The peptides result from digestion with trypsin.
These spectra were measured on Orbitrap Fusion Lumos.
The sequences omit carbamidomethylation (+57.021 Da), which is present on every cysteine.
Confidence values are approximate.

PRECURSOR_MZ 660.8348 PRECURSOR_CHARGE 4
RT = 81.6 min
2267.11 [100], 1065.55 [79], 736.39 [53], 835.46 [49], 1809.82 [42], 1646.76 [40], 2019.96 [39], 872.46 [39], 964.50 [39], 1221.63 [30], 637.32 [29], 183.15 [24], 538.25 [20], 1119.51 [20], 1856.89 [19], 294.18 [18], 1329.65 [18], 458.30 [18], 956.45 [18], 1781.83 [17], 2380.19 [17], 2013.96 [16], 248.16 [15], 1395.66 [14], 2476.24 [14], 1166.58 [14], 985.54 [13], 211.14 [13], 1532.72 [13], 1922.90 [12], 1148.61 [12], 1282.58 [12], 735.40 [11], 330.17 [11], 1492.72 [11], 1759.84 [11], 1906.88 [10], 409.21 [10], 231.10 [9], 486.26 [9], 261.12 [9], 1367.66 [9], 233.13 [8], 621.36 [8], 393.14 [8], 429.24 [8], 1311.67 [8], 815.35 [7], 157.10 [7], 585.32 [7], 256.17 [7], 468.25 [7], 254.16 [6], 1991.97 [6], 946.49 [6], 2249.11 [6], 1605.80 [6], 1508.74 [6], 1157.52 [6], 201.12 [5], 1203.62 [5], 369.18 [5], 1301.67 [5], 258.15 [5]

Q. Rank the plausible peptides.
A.
1) YPLPRPPEYSEYYLHNYPITK | near certain

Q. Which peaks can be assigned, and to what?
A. [(2267.11, "y18"), (2019.96, "b16"), (872.46, "y7"), (1329.65, "b11"), (458.30, "y4"), (2380.19, "y19"), (2013.96, "y16"), (248.16, "y2"), (985.54, "y8"), (1148.61, "y9"), (735.40, "y6"), (1492.72, "b12"), (261.12, "b2"), (233.13, "a2"), (621.36, "y5"), (1311.67, "y10"), (1991.97, "a16"), (2249.11, "y18-H2O")]
Probably mixed in: VGVTEVVVEDFK [z=2] - b2 157.10, b3 256.17, y2 294.18, y3 409.21, b5 486.26, y4 538.25, b6 585.32, y5 637.32, y6 736.39, y7 835.46, y8 964.50, y9 1065.55, y11 1221.63